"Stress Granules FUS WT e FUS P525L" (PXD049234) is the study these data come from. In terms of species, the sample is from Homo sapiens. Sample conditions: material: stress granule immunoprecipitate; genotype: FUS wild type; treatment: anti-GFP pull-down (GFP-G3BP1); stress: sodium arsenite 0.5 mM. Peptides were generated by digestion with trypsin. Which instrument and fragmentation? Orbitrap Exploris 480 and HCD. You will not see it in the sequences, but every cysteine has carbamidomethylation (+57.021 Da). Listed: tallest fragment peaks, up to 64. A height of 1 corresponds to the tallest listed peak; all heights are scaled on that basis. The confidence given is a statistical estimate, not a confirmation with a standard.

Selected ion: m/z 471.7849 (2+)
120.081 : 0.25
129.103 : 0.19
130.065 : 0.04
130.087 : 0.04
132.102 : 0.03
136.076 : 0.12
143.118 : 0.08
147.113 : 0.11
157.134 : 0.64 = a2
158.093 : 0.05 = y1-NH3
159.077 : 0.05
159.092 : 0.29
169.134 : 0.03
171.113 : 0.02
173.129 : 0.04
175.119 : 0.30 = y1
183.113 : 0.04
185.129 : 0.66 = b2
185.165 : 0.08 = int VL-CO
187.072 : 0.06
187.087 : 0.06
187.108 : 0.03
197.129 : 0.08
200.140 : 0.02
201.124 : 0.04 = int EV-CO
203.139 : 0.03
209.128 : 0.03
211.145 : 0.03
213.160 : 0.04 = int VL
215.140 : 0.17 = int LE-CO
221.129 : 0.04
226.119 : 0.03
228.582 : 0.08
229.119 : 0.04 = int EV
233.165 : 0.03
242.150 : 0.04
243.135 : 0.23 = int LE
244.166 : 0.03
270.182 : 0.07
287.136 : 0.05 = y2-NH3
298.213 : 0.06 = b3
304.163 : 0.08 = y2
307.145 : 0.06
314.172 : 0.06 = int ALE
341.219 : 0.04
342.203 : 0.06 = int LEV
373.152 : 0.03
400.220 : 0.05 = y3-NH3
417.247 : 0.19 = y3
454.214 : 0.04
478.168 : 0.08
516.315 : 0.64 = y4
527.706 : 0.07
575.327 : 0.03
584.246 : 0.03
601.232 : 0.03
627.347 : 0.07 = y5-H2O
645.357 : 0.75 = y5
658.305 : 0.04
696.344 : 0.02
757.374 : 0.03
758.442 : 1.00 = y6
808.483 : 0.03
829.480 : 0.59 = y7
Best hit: LALEVLER [0.99]
Elemental formula: C42H75N11O13
Source protein: A-kinase-interacting protein 1 (AKIP1, Q9NQ31)
Taxon: Homo sapiens
Observed mass: 941.555 Da
Residues whose order the peaks leave open: none